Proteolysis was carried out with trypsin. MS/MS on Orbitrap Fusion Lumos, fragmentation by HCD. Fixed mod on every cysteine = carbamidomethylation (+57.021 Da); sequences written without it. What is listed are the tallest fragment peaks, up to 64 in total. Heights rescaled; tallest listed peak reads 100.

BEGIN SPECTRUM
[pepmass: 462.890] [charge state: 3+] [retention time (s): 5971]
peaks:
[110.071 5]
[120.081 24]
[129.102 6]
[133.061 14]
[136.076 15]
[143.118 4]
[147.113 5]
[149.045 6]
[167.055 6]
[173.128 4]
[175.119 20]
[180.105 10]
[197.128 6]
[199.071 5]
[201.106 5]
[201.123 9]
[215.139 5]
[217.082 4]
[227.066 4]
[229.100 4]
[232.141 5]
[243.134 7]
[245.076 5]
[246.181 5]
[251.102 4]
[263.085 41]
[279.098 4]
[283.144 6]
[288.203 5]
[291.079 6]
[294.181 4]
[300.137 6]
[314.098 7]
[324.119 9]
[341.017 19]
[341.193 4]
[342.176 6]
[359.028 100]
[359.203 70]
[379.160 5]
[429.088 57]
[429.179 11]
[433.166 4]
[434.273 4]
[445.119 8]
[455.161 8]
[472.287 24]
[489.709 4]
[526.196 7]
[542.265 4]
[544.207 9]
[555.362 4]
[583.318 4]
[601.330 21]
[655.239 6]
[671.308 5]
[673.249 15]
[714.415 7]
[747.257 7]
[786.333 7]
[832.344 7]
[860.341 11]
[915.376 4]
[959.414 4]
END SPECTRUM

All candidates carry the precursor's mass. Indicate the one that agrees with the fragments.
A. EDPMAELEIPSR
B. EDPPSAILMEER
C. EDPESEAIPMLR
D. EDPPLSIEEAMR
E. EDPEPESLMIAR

Candidate A.

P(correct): 99%
Fragment assignments: 359.203 = y3; 472.287 = y4; 601.330 = y5; 175.119 = y1; 673.249 = b6; 429.179 = internal-PMAE; 180.105 = y3 2+; 544.207 = b5; 324.119 = b3-H2O; 455.161 = b4-H2O; 526.196 = b5-H2O; 786.333 = b7; 714.415 = y6; 342.176 = y3-NH3; 300.137 = internal-PMA; 655.239 = b6-H2O; 245.076 = b2; 671.308 = internal-PMAELE; 217.082 = a2; 915.376 = b8; 583.318 = y5-H2O; 542.265 = internal-PMAEL; 341.193 = y3-H2O; 227.066 = b2-H2O